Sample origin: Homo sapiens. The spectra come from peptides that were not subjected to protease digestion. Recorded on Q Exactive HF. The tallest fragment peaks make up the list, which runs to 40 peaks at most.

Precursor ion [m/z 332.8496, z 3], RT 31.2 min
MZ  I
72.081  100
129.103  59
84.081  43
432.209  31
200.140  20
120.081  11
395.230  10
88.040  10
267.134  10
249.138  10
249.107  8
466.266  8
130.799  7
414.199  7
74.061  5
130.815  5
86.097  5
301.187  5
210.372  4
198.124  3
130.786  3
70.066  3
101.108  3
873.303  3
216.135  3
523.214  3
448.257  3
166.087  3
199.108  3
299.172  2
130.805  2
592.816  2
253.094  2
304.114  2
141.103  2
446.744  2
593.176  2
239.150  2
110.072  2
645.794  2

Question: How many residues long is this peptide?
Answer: 9 residues.

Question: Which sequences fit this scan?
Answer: KSTDVAKTF (secure)

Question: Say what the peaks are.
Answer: 72.081: immonium V | 74.061: immonium T | 84.081: immonium K-NH3 | 88.040: immonium D | 101.108: a1 | 120.081: immonium F | 166.087: y1 | 198.124: b2-H2O | 199.108: b2-NH3 | 200.140: int AK | 216.135: b2 | 267.134: y2 | 299.172: b3-H2O | 301.187: int AKT | 304.114: int STD | 395.230: y3 | 414.199: b4-H2O | 432.209: b4 | 448.257: y4-H2O | 466.266: y4

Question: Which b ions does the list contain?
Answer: b2 and b4.

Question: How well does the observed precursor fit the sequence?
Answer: By calculation the m/z is 332.8502, which means an error of -1.8 ppm.